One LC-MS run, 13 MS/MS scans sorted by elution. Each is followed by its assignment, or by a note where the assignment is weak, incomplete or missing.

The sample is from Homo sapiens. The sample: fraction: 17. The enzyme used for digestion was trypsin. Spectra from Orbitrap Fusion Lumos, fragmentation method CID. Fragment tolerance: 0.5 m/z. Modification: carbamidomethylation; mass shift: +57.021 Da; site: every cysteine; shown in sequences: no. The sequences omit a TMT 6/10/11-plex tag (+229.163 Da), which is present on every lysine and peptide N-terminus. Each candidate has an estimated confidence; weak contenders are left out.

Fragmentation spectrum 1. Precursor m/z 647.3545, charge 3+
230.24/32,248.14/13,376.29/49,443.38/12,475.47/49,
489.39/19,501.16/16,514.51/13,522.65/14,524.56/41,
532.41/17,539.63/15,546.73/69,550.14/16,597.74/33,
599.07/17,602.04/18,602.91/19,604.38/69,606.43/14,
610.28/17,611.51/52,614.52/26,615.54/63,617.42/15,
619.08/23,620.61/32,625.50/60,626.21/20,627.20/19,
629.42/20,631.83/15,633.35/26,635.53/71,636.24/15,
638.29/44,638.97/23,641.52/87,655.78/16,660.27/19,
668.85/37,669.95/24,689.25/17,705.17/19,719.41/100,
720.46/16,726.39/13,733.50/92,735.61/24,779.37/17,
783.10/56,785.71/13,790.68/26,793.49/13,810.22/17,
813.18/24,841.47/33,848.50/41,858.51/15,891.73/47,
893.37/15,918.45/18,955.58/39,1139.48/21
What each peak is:
* 376.29 = y1 +K
* 475.47 = y2 +V
* 604.38 = y3 +E
* 719.41 = y4 +D
* 848.50 = y5 +E
* 735.61 = y10(2+)
* 841.47 = b5
* 955.58 = b6 +N
* 546.73 = b7(2+) +H
* 611.51 = b8(2+) +E
* 668.85 = b9(2+) +D
* 733.50 = b10(2+) +E
* 783.10 = b11(2+) +V
* 726.39 = y10-H2O(2+)
* 443.38 = a2
* 641.52 = p-H2O(3+)
* 720.46 = y4 M+1
Best candidate: LQLQENHEDEVK
Reliability: secure
Other candidates: none found
Mods: only the fixed ones | Calculated mass: 1939.0417 Da

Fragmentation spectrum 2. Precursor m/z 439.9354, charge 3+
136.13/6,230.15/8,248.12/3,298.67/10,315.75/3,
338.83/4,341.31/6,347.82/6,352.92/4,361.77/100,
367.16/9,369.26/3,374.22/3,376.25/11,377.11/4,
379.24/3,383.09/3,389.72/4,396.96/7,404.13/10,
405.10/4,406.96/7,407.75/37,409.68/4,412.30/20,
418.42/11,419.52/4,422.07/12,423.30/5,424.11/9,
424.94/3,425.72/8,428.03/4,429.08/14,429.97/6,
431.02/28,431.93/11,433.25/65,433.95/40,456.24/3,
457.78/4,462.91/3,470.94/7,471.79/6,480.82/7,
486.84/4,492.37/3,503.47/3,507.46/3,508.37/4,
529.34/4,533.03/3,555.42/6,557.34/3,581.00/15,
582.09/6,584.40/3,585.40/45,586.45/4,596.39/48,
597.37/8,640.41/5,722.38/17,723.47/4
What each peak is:
* 376.25 = y1 +K
* 433.25 = y2 +G
* 596.39 = y3 +Y
* 298.67 = y3(2+)
* 367.16 = y4(2+) +H
* 456.24 = b2 +LL
* 585.40 = b3 +E
* 722.38 = b4 +H
* 361.77 = b4(2+)
* 557.34 = a3
* 433.95 = p-H2O(3+)
* 136.13 = Imm-Y
* 377.11 = y1 M+1
* 586.45 = b3 M+1
* 597.37 = y3 M+1
* 723.47 = b4 M+1
Best candidate: LLEHYGK
Reliability: favoured
Other candidates: LIEHYGK (outside chance)

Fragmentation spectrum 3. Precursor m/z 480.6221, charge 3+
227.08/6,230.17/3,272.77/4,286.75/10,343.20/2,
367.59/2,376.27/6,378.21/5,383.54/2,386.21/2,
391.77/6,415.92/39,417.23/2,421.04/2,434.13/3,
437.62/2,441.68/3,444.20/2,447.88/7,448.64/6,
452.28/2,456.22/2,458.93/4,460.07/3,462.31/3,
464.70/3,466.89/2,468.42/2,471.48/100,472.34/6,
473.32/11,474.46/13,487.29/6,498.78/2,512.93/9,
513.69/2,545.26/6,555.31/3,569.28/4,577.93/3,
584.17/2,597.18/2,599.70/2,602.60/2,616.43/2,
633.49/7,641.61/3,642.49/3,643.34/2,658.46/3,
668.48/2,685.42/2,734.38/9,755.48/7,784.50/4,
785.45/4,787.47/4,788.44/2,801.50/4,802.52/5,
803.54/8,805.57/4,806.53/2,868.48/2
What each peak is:
* 415.92 = y3 +LQR
* 545.26 = y4 +E
* 658.46 = y5 +L
* 755.48 = y6 +P
* 378.21 = y6(2+)
* 868.48 = y7 +I
* 286.75 = b3(2+) +RGE
* 512.93 = b7(2+)
* 474.46 = p-H2O(3+)
Best candidate: RGEIPLELQR
Reliability: secure
Other candidates: none found
Mods: only the fixed ones | Calculated mass: 1438.8459 Da

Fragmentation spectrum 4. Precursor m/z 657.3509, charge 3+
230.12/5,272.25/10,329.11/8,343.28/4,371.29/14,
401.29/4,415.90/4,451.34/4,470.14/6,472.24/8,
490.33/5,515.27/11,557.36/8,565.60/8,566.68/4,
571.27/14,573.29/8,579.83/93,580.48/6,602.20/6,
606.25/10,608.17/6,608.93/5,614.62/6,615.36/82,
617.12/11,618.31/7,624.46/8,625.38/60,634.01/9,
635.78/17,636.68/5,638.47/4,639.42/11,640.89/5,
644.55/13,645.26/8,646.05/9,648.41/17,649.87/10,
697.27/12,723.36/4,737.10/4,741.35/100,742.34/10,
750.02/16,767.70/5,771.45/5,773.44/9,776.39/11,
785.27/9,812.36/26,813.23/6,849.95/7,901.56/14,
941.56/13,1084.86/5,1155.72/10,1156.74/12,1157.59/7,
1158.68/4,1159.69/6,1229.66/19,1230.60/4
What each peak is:
* 272.25 = y2 +PR
* 401.29 = y3 +E
* 472.24 = y4 +A
* 573.29 = y5 +T
* 741.35 = y7 +PA
* 371.29 = y7(2+)
* 812.36 = y8 +A
* 941.56 = y9 +E
* 343.28 = b1 +L
* 557.36 = b3 +TL
* 773.44 = b5 +SE
* 901.56 = b6 +Q
* 579.83 = b8(2+) +QE
* 1229.66 = b9 +A
* 615.36 = b9(2+)
* 750.02 = b12(2+) +PAT
* 785.27 = b13(2+) +A
* 849.95 = b14(2+) +E
* 723.36 = y7-H2O
* 776.39 = b13-H2O(2+)
* 644.55 = b4 or y6
* 742.34 = y7 M+1
* 813.23 = y8 M+1
* 1230.60 = b9 M+1
Best candidate: LTLSEQQEAPATAEPR
Reliability: secure
Other candidates: none found
Mods: only the fixed ones | Calculated mass: 1969.0319 Da

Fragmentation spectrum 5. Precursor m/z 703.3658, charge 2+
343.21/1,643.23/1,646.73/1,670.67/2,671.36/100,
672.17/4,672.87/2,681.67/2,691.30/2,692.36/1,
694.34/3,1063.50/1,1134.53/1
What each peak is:
* 343.21 = b1 +I
* 1134.53 = b7
* 694.34 = p-H2O(2+)
Best candidate: IIM(ox)CAWNPR
Reliability: probable
Other candidates: none found
Mods: oxidation on M3 | Calculated mass: 1404.7209 Da

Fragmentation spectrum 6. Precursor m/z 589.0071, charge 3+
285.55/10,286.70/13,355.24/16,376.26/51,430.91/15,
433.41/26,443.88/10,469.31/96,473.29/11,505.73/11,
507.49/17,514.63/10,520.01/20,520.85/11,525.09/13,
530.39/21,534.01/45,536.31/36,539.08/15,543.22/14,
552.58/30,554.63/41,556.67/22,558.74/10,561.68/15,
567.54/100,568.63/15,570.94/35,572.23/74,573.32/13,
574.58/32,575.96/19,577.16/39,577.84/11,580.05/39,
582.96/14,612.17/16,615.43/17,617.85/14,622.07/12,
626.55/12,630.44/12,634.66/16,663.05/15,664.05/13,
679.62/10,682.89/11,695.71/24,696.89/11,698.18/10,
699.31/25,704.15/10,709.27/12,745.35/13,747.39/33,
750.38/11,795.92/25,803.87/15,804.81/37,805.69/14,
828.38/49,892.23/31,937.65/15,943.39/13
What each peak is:
* 376.26 = y1 +K
* 536.31 = y2 +C
* 699.31 = y3 +Y
* 828.38 = y4 +E
* 943.39 = y5 +D
* 577.16 = y7(2+) +PI
* 355.24 = b4(2+)
* 937.65 = b6 +ID
* 469.31 = b6(2+)
* 534.01 = b7(2+) +E
* 615.43 = b8(2+) +Y
Best candidate: RLIPIDEYCK
Reliability: secure
Other candidates: none found
Mods: only the fixed ones | Calculated mass: 1764.0010 Da

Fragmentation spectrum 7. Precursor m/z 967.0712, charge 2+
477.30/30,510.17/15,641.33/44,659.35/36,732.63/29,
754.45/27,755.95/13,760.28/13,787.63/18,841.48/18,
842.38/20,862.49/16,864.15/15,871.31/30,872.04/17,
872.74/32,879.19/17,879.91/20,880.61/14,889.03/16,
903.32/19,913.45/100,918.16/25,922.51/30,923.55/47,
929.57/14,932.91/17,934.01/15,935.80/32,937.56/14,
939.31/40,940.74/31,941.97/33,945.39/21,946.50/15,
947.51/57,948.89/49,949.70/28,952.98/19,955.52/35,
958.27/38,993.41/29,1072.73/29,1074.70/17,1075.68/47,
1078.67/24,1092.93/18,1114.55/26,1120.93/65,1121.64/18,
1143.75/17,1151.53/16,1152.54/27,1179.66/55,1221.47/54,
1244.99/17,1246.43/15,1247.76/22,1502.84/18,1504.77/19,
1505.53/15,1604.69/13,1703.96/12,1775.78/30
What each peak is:
* 477.30 = y2 +TK
* 993.41 = y7
* 1179.66 = y9 +SV
* 1502.84 = y12 +PLL
* 641.33 = b4
* 754.45 = b5 +L
* 841.48 = b6 +S
* 1114.55 = b9 +VSS
* 1074.70 = y8-H2O
* 922.51 = b7-H2O
* 923.55 = b7-NH3
* 958.27 = p-H2O(2+)
Best candidate: NSPLLSVSSQTITK
Reliability: secure
Other candidates: none found
Mods: only the fixed ones | Calculated mass: 1932.1297 Da

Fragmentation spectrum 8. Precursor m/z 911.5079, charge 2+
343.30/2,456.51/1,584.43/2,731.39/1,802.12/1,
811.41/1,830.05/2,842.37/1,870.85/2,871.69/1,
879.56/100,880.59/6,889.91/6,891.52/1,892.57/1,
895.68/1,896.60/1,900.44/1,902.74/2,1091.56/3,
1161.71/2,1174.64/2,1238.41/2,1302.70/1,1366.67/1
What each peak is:
* 1091.56 = y10
* 584.43 = b3 +LLQ
* 731.39 = b4 +M(ox)
* 811.41 = b5-NH3
* 902.74 = p-H2O(2+)
Best candidate: LLQM(ox)PSVVNYSGLR
Reliability: probable
Other candidates: none found
Mods: oxidation on M4 | Calculated mass: 1821.0021 Da

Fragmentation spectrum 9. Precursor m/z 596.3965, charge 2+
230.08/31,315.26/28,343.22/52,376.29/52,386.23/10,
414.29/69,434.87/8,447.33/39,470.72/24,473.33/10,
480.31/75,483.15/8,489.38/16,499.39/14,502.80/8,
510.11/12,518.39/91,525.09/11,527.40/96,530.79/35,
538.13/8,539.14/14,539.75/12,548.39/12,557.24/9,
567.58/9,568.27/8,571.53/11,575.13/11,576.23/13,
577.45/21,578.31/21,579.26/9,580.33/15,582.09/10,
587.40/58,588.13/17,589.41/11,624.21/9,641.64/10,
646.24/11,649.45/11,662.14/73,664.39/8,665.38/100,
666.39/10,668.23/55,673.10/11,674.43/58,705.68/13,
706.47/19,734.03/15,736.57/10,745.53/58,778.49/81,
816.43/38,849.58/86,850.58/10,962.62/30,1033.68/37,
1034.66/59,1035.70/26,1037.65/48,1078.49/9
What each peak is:
* 376.29 = y1 +K
* 447.33 = y2 +A
* 518.39 = y3 +A
* 665.38 = y4 +F
* 778.49 = y5 +L
* 849.58 = y6 +A
* 343.22 = b1 +L
* 414.29 = b2 +A
* 527.40 = b3 +L
* 674.43 = b4 +F
* 745.53 = b5 +A
* 816.43 = b6 +A
* 315.26 = a1
* 386.23 = a2
* 499.39 = a3
* 587.40 = p-H2O(2+)
* 666.39 = y4 M+1
* 850.58 = y6 M+1
Best candidate: LALFAAK
Reliability: secure
Other candidates: none found
Mods: only the fixed ones | Calculated mass: 1190.7793 Da

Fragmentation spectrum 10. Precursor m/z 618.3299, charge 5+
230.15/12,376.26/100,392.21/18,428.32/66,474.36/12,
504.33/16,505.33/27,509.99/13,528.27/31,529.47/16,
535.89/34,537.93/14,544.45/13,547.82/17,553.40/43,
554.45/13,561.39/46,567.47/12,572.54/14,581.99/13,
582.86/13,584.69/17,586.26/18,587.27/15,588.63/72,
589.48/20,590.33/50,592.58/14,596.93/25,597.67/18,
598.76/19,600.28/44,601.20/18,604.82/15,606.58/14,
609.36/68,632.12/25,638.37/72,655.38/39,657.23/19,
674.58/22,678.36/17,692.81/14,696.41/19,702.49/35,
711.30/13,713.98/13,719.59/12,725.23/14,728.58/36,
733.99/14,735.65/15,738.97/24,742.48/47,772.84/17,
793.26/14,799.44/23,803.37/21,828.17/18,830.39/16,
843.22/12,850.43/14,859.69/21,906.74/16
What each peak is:
* 376.26 = y1 +K
* 504.33 = y2 +Q
* 561.39 = y3 +G
* 674.58 = y4 +L
* 509.99 = y7(2+) +EQS
* 553.40 = y8(2+) +S
* 638.37 = y10(2+) +VA
* 528.27 = b3 +GLQ
* 742.48 = b5 +VD
* 728.58 = b13(2+)
* 850.43 = b15(2+) +ED
* 719.59 = b13-H2O(2+)
Best candidate: GLQVDLQSDGAAAEDIVASEQSLGQK
Reliability: probable
Other candidates: none found
Mods: only the fixed ones | Calculated mass: 3086.6137 Da

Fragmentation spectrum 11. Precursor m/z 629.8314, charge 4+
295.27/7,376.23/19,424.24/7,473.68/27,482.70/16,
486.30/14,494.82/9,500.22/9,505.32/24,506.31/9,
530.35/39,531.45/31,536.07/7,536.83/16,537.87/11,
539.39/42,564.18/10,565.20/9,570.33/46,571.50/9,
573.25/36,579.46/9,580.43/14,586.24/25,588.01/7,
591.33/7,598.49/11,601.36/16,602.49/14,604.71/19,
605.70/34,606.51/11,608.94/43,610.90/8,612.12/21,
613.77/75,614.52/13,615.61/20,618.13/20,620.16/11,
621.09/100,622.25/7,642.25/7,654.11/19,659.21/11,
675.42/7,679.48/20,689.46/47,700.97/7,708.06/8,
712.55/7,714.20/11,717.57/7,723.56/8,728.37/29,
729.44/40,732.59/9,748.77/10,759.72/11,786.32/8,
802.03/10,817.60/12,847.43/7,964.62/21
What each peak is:
* 376.23 = y1 +K
* 505.32 = y2 +E
* 486.30 = y6(2+)
* 536.83 = y7(2+) +T
* 580.43 = y8(2+) +S
* 654.11 = y9(2+) +F
* 689.46 = y10(2+) +A
* 847.43 = b6
* 605.70 = b9(2+) +YEA
* 679.48 = b10(2+) +F
* 601.36 = y3-NH3
* 728.37 = y4-H2O
* 506.31 = y2 M+1
Best candidate: DFAANVYEAFSTPQQLEK
Reliability: secure
Other candidates: none found
Mods: only the fixed ones | Calculated mass: 2515.3000 Da

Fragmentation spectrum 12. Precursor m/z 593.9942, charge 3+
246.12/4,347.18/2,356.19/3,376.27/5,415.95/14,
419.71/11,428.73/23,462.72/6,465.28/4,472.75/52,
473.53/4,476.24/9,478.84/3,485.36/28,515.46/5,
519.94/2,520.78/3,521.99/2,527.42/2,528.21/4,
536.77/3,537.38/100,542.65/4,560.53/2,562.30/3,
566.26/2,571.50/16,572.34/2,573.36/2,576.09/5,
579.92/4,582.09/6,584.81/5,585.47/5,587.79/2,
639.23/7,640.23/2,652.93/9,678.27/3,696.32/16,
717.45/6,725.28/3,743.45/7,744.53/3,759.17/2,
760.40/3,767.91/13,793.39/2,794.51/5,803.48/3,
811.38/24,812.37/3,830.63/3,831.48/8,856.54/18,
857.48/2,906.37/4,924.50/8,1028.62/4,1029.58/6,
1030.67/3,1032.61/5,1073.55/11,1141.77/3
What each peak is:
* 246.12 = y2 +AR
* 347.18 = y3 +T
* 476.24 = y4 +E
* 639.23 = y5 +Y
* 696.32 = y6 +G
* 811.38 = y7 +D
* 924.50 = y8 +L
* 462.72 = y8(2+)
* 527.42 = b3 +ALI
* 743.45 = b5 +DT
* 856.54 = b6 +L
* 428.73 = b6(2+)
* 485.36 = b7(2+) +L
* 1141.77 = b9 +DG
* 571.50 = b9(2+)
* 652.93 = b10(2+) +Y
* 717.45 = b11(2+) +E
* 767.91 = b12(2+) +T
* 803.48 = b13(2+) +A
* 793.39 = y7-H2O
* 640.23 = y5 M+1
* 744.53 = b5 M+1
* 812.37 = y7 M+1
* 857.48 = b6 M+1
Best candidate: ALIDTLLDGYETAR
Reliability: secure
Other candidates: none found
Mods: only the fixed ones | Calculated mass: 1778.9617 Da

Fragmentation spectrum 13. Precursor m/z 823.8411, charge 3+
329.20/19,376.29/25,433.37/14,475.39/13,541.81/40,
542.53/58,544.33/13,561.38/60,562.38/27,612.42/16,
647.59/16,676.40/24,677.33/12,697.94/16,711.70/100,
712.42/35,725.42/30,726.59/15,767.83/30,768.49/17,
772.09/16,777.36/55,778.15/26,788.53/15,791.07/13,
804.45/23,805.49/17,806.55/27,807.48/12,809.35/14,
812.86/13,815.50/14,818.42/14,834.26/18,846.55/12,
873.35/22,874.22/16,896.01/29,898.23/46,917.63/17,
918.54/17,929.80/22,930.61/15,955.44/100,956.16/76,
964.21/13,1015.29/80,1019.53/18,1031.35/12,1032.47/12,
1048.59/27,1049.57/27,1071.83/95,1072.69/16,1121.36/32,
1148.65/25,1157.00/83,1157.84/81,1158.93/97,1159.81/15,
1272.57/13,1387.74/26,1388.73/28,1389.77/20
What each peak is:
* 376.29 = y1 +K
* 433.37 = y2 +G
* 561.38 = y3 +Q
* 676.40 = y4 +D
* 804.45 = y5 +Q
* 917.63 = y6 +L
* 1048.59 = y7 +M
* 1387.74 = y10 +PLE
* 873.35 = y11(2+) +K
* 929.80 = y12(2+) +I
* 329.20 = b1 +V
* 612.42 = b4 +LGL
* 725.42 = b5 +I
* 541.81 = b6(2+) +K
* 711.70 = b9(2+) +PLE
* 777.36 = b10(2+) +M
* 955.44 = b13(2+) +LQD
* 1019.53 = b14(2+) +Q
* 544.33 = y3-NH3
* 562.38 = y3 M+1
* 677.33 = y4 M+1
* 726.59 = b5 M+1
* 1388.73 = y10 M+1
Best candidate: VLGLIKPLEMLQDQGK
Reliability: secure
Other candidates: none found
Mods: only the fixed ones | Calculated mass: 2468.5009 Da